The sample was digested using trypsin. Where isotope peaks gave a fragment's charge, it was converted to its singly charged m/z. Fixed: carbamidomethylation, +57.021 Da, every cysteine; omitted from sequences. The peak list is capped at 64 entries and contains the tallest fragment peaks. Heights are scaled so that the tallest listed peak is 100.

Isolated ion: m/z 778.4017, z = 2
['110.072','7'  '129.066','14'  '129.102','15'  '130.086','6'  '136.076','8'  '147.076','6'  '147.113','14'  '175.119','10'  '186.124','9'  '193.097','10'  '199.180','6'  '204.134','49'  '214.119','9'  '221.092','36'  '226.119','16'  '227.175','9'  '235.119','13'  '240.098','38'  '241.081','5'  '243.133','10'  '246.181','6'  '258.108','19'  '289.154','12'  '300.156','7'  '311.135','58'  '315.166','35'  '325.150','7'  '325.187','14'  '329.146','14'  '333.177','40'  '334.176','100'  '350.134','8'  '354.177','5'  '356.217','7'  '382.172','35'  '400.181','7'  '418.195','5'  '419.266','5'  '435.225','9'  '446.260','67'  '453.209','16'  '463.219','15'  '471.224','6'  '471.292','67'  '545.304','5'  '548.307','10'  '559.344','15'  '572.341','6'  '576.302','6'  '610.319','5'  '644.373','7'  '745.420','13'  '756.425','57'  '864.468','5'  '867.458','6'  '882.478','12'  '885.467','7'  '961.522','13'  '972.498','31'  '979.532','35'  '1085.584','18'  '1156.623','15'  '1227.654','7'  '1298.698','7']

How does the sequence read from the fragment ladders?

With m/z 778.4017 and charge 2+, the precursor has a neutral mass of 1554.789 Da.

Take water plus a proton (19.018) as the start and read the y series from the C-terminus:
y1 147.113: +128.095 = K
y2 246.181: +99.068 = V
y4 471.292: +225.111 = perhaps P + Q (order unknown)
y5 572.341: +101.049 = T
y7 756.425: +184.084 = perhaps P + S (order unknown)
y8 885.467: +129.042 = E
y9 972.498: +87.031 = S
y10 1085.584: +113.086 = L/I
y11 1156.623: +71.039 = A
y12 1227.654: +71.031 = A
y13 1298.698: +71.044 = A
What is left from the last y ion to MH+: 257.10 = perhaps A + W, or C(+57.02) + P, or E + Q (order unknown)

b series, N-terminal end first, starting from the mass of a proton (1.007):
b2 258.108: +257.101 = perhaps A + W, or C(+57.02) + P, or E + Q (order unknown)
b3 329.146: +71.038 = A
b4 400.181: +71.035 = A
b5 471.224: +71.043 = A

What the steps support is [257.101 Da]AAALSE[184.084 Da]T[225.111 Da]VK; they leave the rest open. Each L may be isoleucine.

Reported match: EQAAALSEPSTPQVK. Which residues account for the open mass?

The gap of 257.101 is EQ, calculated 257.101.
The gap of 184.084 is PS, calculated 184.085.
The gap of 225.111 is PQ, calculated 225.111.
The peptide's calculated mass is 1554.789 Da.

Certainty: 0.99
Fragment assignments: y4 = 471.292, b3-H2O = 311.135, y7 = 756.425, b2-H2O = 240.098, b4-H2O = 382.172, y9 = 972.498, b2 = 258.108, y10 = 1085.584, b5-H2O = 453.209, y11 = 1156.623, y1-H2O = 129.102, b3 = 329.146, y1 = 147.113, internal PQV = 325.187, internal AAA = 214.119, y8 = 885.467, y12 = 1227.654, b4 = 400.181, y13 = 1298.698, b5 = 471.224, y8-H2O = 867.458, y2 = 246.181, y5 = 572.341, y1-NH3 = 130.086, internal PSTPQV = 610.319, b2-NH3 = 241.081